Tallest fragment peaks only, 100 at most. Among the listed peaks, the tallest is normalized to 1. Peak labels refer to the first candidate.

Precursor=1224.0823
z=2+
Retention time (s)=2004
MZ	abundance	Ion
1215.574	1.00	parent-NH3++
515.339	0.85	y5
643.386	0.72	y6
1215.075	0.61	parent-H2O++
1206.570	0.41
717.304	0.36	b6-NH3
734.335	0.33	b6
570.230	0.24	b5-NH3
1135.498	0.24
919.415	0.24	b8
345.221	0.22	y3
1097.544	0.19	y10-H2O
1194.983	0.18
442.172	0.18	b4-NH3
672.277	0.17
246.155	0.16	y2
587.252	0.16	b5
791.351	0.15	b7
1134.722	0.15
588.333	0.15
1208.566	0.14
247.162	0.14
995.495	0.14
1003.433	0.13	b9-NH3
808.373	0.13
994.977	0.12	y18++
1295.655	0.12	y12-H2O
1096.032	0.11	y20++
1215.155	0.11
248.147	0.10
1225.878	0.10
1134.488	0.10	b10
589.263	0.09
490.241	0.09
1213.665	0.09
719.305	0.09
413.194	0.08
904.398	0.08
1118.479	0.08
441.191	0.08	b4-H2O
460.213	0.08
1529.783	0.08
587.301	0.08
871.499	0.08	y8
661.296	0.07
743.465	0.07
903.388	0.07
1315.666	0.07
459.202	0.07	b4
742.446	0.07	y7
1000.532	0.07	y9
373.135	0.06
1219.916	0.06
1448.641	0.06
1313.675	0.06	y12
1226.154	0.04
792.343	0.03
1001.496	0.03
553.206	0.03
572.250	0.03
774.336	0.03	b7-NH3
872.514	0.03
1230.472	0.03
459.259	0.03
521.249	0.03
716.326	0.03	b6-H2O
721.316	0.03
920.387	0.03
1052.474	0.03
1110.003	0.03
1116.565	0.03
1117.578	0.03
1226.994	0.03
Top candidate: QQMAQFGQTNPTDEEVQGIVAR (almost certain, 99%)
Mods: none | Monoisotopic mass: 2446.1547 Da | Explained intensity: 62% | Bond coverage: 14 of 21

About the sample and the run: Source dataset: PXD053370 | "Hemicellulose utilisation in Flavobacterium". Source organism: Flavobacterium sp. F52. Whole-cell proteomics of Flavobacterium strains grown on xyloglucan versus glucose as sole carbon source to identify the machinery for xyloglucan utilisation. Triplicate cultures were compared by label-free quantification, revealing an induced polysaccharide utilisation locus (XyGUL). Digestion of the proteins employed trypsin. Acquisition was done on Orbitrap Fusion.